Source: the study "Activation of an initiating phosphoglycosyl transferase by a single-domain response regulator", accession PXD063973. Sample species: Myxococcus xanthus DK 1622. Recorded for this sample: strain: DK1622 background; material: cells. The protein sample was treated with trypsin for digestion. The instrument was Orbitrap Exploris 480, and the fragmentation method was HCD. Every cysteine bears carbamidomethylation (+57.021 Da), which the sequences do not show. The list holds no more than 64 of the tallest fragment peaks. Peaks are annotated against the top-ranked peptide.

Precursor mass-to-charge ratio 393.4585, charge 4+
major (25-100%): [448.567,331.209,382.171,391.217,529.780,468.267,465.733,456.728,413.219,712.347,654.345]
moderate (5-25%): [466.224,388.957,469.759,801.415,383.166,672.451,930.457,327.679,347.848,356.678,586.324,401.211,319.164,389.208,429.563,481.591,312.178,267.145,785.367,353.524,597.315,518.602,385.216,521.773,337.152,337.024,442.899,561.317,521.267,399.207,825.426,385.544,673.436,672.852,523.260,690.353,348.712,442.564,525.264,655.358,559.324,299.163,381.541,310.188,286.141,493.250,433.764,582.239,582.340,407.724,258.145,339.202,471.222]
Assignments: KE internal (258.145), b3-H2O (267.145), GDL internal (286.141), b6-H2O 2+ (312.178), y5-NH3 2+ (319.164), y5 2+ (327.679), y3 (331.209), y8 3+ (353.524), b4-H2O (382.171), p-H2O 4+ (388.957), p-H2O 4+ isotope (389.208), y9 3+ (391.217), y6 2+ (401.211), y10 3+ (429.563), y11 3+ (448.567), y7-H2O 2+ (456.728), y7 2+ (465.733), y4 (468.267), y12 3+ (481.591), y8-NH3 2+ (521.267), y8-NH3 2+ isotope (521.773), y8 2+ (529.780), y9 2+ (586.324), y5 (654.345), y6 (801.415), y7 (930.457)
First choice: QVGDLKEFWHVGR
Probability correct: 0.99
Also possible: none
Modified residues: none
Elemental formula: C72H107N21O19
Error: -0.2 ppm
Intensity explained: 68%
Bond coverage: 10 of 12
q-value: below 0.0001
From protein: 2-oxoglutarate-dependent ethylene/succinate-forming enzyme (MXAN_1466, Q1DCA0)
Protein's organism: Myxococcus xanthus
Measured neutral mass: 1569.805 Da